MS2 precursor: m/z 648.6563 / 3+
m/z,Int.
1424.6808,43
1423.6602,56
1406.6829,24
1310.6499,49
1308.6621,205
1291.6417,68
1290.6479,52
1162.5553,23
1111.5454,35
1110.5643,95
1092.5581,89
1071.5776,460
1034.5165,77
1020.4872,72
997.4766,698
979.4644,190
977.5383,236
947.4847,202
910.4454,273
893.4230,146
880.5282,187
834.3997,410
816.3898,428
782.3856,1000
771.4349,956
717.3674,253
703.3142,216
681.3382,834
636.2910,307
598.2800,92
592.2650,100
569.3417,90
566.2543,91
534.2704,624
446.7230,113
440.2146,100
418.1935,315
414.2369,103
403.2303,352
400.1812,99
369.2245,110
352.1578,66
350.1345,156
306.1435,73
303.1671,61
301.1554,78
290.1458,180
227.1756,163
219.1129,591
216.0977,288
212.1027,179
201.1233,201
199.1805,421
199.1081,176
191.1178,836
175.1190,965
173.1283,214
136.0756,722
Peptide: FASSKDPTISQTFMLDR - 99%
Modified residues: none; Molecular formula: C85H134N22O28S; Precursor error: +0.6 ppm; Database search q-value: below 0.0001; Source protein: General transcription factor 3C polypeptide 4 (Gtf3c4, Q8BMQ2); Protein positions: 129-145; Species: Mus musculus; Precursor neutral mass: 1942.947 Da
What each peak is:
173.1283: int(IS-28)
175.1190: y1
191.1178: a2
199.1081: int(PT)
201.1233: int(IS)
216.0977: int(SQ)
219.1129: b2
290.1458: y2
303.1671: int(SSK)
306.1435: b3
403.2303: y3
418.1935: int(SSKD)
446.7230: y7-18^2+
534.2704: y4
681.3382: y5
782.3856: y6
816.3898: b8-18
834.3997: b8
893.4230: y7-17
910.4454: y7
947.4847: b9
979.4644: y8-18
997.4766: y8
1034.5165: b10
1092.5581: y9-18
1110.5643: y9
1290.6479: y11-18
1291.6417: y11-17
1308.6621: y11

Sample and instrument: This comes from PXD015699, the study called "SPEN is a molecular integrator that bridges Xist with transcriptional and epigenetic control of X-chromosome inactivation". Sample from Mus musculus. The sample: material: nuclear extract; extract: GFP-trap immunoprecipitate. Proteolytic enzyme: trypsin. Fragment spectra were generated by HCD and measured on Q Exactive HF-X.